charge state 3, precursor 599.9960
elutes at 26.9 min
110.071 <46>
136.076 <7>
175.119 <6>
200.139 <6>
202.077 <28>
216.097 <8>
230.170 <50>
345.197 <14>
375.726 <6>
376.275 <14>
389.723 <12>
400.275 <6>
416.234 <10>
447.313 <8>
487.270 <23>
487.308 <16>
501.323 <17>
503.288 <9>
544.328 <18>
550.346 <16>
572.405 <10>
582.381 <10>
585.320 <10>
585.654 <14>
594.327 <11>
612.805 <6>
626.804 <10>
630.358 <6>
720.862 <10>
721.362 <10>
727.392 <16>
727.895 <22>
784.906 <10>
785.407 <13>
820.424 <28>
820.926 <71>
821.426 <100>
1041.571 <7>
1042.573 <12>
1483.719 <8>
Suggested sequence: [+229.1629]-DAAAATTAAGAEVAK[+229.1629] + a sodium ion in place of a proton (+21.982 Da) (site open)
How sure: 0.40
Runners-up: none found
Precursor neutral mass: 1796.966 Da
Ions assigned:
110.071 <46> ?
136.076 <7> ?
175.119 <6> ?
200.139 <6> ?
202.077 <28> ?
216.097 <8> ?
230.170 <50> tag ion
345.197 <14> b1
375.726 <6> ?
376.275 <14> y1
389.723 <12> ?
400.275 <6> ?
416.234 <10> b2
447.313 <8> y2
487.270 <23> b3
487.308 <16> ?
501.323 <17> ?
503.288 <9> ?
544.328 <18> ?
550.346 <16> ?
572.405 <10> ?
582.381 <10> ?
585.320 <10> y10²⁺
585.654 <14> ?
594.327 <11> ?
612.805 <6> ?
626.804 <10> ?
630.358 <6> ?
720.862 <10> ?
721.362 <10> ?
727.392 <16> y14²⁺
727.895 <22> y14²⁺ iso1
784.906 <10> ?
785.407 <13> ?
820.424 <28> ?
820.926 <71> ?
821.426 <100> ?
1041.571 <7> ?
1042.573 <12> ?
1483.719 <8> ?

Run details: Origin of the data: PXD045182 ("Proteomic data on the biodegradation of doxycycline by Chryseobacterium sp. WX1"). Organism(s): Chryseobacterium sp. P567. For digestion, trypsin was used. Fragmentation by HCD; spectra measured on Orbitrap Exploris 480.